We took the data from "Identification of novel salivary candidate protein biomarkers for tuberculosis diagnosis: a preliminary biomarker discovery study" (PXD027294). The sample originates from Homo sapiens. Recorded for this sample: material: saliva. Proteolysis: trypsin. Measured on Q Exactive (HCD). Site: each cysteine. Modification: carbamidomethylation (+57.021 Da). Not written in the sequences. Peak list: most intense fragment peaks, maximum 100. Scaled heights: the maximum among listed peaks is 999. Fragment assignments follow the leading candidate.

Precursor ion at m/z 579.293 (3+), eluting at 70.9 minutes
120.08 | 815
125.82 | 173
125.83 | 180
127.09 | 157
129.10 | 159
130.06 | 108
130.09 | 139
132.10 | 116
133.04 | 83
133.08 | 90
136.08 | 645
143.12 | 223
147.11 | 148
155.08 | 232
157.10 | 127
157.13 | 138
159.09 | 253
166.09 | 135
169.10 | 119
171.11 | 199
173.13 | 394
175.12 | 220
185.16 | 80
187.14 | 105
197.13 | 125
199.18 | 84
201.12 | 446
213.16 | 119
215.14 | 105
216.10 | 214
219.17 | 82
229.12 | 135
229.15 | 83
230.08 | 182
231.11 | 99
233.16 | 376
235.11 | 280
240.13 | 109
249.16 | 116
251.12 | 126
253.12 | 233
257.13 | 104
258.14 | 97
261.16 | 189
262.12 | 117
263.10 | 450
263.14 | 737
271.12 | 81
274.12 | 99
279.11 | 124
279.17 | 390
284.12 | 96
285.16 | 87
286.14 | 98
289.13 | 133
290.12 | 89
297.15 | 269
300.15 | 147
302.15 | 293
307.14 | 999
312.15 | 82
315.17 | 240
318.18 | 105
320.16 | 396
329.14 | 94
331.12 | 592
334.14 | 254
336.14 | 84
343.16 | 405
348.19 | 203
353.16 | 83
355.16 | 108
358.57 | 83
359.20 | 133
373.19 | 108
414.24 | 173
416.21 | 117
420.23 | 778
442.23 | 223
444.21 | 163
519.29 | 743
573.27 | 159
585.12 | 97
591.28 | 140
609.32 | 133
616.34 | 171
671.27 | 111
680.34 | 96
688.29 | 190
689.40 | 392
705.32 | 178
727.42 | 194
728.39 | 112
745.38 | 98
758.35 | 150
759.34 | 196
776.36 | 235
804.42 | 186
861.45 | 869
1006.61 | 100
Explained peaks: 147.11: y1 +K, 307.14: y2 +C, 420.23: y3 +L, 519.29: y4 +V, 689.40: y6 +GI, 804.42: y7 +D, 861.45: y8 +G, 216.10: b2 +TN, 331.12: b3 +D, 444.21: b4 +L, 591.28: b5 +F, 705.32: b6 +N, 776.36: b7 +A, 129.10: y1-H2O, 130.09: y1-NH3, 289.13: y2-H2O, 290.12: y2-NH3, 573.27: b5-H2O, 688.29: b6-NH3, 758.35: b7-H2O, 759.34: b7-NH3, 416.21: a4, 230.08: internal GDG, 286.14: internal DGI, 329.14: internal VGDG, 343.16: internal NDL, 373.19: internal VLC, 120.08: immonium F, 133.04: immonium C(cam)
Match: TNDLFNAVGDGIVLCK
Conf.: 99%
Also possible: none in contention
Modified residues: only the fixed ones
Monoisotopic mass: 1734.8611 Da
Cleavages seen: 13 of 15
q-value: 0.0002
Protein match: Plastin-2 (LCP1, P13796)
Residues: 150-165
Organism: Homo sapiens
Measured neutral mass: 1734.857 Da
Cleavage: one end was not made by the enzyme